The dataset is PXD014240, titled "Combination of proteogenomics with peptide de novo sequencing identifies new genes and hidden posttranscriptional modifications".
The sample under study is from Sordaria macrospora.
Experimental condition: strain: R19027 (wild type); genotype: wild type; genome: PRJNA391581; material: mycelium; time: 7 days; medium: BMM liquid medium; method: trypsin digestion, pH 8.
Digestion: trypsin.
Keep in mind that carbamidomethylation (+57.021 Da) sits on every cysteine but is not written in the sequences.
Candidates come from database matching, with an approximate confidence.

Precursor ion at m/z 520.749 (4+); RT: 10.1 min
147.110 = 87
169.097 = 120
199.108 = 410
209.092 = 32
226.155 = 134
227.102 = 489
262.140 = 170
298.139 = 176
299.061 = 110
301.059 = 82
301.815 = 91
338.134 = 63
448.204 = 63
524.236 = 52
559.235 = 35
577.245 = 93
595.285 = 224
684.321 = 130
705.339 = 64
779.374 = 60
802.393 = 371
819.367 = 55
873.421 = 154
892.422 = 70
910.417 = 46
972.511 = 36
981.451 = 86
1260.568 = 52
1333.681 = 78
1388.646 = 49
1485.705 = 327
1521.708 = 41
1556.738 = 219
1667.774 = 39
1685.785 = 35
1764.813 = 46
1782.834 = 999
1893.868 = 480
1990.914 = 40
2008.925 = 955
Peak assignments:
| m/z | ion |
|---|---|
| 147.110 | y1 +K |
| 262.140 | y2 +D |
| 448.204 | y4 +GE |
| 577.245 | y5 +E |
| 705.339 | y6 +K |
| 802.393 | y7 +P |
| 873.421 | y8 +A |
| 1260.568 | y11 +EEE |
| 1388.646 | y12 +K |
| 1485.705 | y13 +P |
| 1556.738 | y14 +A |
| 1685.785 | y15 +E |
| 1782.834 | y16 +P |
| 2008.925 | y18 +PE |
| 169.097 | b2 +AP |
| 298.139 | b3 +E |
| 524.236 | b5 +PE |
| 559.235 | y5-H2O |
| 1667.774 | y15-H2O |
| 1764.813 | y16-H2O |
| 1893.868 | y17-H2O |
| 1990.914 | y18-H2O |
| 199.108 | int PE-CO |
| 209.092 | int PE-H2O |
| 226.155 | int PK |
| 227.102 | int PE |
| 684.321 | int PKEEEA |
Sequence: APEPEAPKEEEAPKEGEDK (confident)
Matched intensity: 85%
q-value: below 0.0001
Protein match: threonine--tRNA ligase (SMACR_03505, A0A8S8ZFC1)
Protein positions: 596-614
Species: Sordaria macrospora
Order not fixed by the main ion series: G16-E17